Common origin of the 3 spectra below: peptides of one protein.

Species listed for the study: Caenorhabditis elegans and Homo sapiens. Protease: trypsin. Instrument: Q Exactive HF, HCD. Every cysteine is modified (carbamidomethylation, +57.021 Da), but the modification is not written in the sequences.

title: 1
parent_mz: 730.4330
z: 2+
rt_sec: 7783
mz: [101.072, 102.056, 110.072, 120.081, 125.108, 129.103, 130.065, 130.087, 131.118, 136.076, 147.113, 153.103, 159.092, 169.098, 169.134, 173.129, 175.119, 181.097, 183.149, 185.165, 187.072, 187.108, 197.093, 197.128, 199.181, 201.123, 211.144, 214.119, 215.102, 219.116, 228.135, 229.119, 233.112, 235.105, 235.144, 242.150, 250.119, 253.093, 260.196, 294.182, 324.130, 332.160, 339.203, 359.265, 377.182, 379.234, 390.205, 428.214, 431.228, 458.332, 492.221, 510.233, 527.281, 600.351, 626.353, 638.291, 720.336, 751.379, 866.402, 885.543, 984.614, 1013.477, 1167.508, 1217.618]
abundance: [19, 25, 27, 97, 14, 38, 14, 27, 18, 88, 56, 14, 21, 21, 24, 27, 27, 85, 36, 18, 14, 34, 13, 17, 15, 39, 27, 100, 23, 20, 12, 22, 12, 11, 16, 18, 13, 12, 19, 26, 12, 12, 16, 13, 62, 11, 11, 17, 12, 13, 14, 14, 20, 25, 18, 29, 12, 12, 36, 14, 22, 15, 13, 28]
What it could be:
* VNYVVQEAVVVIK - confident
What each peak is:
  101.072 imm Q
  102.056 imm E
  129.103 y1-H2O
  130.087 y1-NH3
  136.076 imm Y
  147.113 y1
  197.093 b2-NH3
  214.119 b2
  260.196 y2
  359.265 y3
  377.182 b3
  428.214 VQEA internal
  458.332 y4
  885.543 y8
  984.614 y9

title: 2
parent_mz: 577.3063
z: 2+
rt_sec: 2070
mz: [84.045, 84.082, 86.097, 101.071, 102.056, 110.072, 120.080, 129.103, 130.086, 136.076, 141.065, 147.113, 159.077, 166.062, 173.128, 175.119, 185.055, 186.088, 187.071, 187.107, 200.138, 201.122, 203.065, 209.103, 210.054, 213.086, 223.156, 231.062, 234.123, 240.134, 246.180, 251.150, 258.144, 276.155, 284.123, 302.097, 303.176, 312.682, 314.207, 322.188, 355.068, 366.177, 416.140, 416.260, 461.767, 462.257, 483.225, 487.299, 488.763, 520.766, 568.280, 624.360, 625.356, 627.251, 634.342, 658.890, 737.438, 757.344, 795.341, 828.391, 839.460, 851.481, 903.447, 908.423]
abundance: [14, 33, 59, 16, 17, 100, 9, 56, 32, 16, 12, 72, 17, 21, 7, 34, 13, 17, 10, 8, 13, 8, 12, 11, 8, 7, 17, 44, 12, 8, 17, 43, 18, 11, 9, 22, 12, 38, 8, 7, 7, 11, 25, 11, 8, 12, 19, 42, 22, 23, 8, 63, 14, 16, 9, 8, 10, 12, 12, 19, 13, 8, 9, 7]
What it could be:
* LHDM[+15.9949]NPALVK - confident
What each peak is:
  84.082 imm K-NH3
  86.097 imm L/I
  110.072 imm H
  129.103 y1-H2O
  130.086 y1-NH3
  147.113 y1
  223.156 a2
  246.180 y2
  251.150 b2
  312.682 y6-NH3++
  366.177 b3
  488.763 y9-CH4SO++
  520.766 y9++
  624.360 y6-NH3
  627.251 b5
  795.341 b7
  839.460 y8-CH4SO
  903.447 y8
  908.423 b8

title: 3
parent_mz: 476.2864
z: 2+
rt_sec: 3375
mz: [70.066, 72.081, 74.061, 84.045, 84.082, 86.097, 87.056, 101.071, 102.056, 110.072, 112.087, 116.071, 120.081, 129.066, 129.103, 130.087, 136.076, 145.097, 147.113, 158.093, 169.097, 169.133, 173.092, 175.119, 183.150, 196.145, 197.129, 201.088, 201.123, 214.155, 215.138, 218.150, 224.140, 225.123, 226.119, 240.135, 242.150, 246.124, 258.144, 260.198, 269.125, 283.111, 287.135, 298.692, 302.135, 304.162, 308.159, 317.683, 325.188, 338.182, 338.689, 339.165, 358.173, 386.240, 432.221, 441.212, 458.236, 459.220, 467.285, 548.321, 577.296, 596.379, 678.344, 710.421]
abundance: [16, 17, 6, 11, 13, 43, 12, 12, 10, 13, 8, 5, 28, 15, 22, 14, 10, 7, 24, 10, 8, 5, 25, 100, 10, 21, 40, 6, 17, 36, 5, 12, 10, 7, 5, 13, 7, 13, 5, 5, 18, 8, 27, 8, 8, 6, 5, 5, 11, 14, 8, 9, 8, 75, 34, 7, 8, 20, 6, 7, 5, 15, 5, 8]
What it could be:
* QINPIPAAK - confident
What each peak is:
  70.066 imm P
  84.045 imm Q-NH3
  84.082 imm K-NH3
  86.097 imm L/I
  87.056 imm N
  101.071 a1
  129.103 y1-H2O
  130.087 y1-NH3
  147.113 y1
  201.123 y2-NH3
  214.155 a2
  218.150 y2
  224.140 b2-H2O
  225.123 b2-NH3
  240.135 PAA internal
  242.150 b2
  298.692 y6++
  325.188 INP internal
  338.182 b3-H2O
  339.165 b3-NH3
  386.240 y4
  467.285 prec-H2O++
  548.321 b5-H2O
  596.379 y6
  710.421 y7

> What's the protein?
AP complex subunit beta (apb-1, Q9N4F3, Caenorhabditis elegans).

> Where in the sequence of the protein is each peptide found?
LHDMNPALVK (148-157), VNYVVQEAVVVIK (400-412), QINPIPAAK (588-596).

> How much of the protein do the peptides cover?
32 of its 955 residues (3%).